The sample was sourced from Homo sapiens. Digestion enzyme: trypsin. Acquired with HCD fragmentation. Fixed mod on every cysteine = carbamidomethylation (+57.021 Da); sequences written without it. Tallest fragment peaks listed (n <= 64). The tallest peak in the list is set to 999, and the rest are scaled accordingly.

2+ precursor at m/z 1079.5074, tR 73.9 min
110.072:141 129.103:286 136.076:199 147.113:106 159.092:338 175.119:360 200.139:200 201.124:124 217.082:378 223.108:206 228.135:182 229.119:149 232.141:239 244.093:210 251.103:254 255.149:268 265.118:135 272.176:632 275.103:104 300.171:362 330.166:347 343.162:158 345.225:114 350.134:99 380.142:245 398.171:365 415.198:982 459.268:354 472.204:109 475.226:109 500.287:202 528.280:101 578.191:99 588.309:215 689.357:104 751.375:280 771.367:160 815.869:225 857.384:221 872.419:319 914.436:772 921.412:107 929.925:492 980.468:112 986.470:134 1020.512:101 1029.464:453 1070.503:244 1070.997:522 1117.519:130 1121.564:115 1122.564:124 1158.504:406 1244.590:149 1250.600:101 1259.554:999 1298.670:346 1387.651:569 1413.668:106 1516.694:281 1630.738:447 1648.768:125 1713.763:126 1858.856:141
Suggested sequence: WLDINEKTEDYYENLGR
Probability: 0.99
Mods: none
Chemical formula: C96H140N24O33
Monoisotopic mass: 2157.0015 Da
Error: -0.6 ppm
Matched intensity: 71%
Protein: Nesprin-2 (SYNE2, Q8WXH0)
Measured neutral mass: 2157.000 Da
Order not shown by the fragments: none
Peak labels: y1 (175.119), y2 (232.141), y3 (345.225), y4 (459.268), y5 (588.309), y6 (751.375), y7 (914.436), y8 (1029.464), y9 (1158.504), y10 (1259.554), y11 (1387.651), y12 (1516.694), y13 (1630.738), y13(2+) (815.869), y14(2+) (872.419), y15 (1858.856), y15(2+) (929.925), y16(2+) (986.470), b2 (300.171), b3 (415.198), b4 (528.280), b6 (771.367), b10 (1244.590), y15-NH3(2+) (921.412), a2 (272.176), a4 (500.287), prec-H2O(2+) (1070.503), prec-NH3(2+) (1070.997), internal-IN-CO (200.139), internal-LD-CO (201.124), internal-IN (228.135), internal-LD (229.119), internal-NE (244.093), internal-DIN (343.162), internal-DINE (472.204), Y immonium (136.076), W immonium (159.092)